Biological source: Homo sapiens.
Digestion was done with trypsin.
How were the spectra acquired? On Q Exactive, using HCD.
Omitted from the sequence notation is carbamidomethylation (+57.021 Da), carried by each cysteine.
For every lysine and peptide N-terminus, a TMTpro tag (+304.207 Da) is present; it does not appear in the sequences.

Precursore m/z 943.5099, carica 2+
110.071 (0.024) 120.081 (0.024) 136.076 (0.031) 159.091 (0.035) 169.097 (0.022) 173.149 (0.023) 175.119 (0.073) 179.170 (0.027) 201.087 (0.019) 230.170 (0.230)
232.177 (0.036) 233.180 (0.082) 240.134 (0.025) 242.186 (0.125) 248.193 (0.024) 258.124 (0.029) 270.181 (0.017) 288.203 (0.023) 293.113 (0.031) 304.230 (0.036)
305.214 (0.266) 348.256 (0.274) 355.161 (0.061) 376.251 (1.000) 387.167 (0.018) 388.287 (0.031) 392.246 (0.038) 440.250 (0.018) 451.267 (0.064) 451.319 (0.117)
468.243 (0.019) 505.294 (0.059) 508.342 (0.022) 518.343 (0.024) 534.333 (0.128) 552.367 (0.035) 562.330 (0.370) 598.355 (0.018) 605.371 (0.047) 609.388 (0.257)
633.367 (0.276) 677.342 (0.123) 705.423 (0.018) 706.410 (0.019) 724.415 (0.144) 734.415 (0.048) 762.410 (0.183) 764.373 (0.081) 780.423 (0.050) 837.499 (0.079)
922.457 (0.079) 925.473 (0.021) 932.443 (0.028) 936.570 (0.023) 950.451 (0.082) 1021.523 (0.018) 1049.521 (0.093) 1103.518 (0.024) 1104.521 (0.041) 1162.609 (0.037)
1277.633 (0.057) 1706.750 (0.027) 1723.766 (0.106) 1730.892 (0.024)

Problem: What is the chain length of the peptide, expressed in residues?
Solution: The peptide has 12 residues.

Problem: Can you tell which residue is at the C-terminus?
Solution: That is lysine (K).

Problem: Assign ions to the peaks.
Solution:
159.091 → immonium W
305.214 → cleaved tag
348.256 → a1
376.251 → b1
451.319 → y1
505.294 → b2
552.367 → y2
609.388 → y3
677.342 → b4
706.410 → y4-H2O
724.415 → y4
764.373 → b5
837.499 → y5
922.457 → a6
932.443 → b6-H2O
936.570 → y6
950.451 → b6
1021.523 → a7
1049.521 → b7
1162.609 → b8
1277.633 → b9

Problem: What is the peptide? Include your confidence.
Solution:
1. AEGDSWVLN(+0.98)GTK	confident, 99%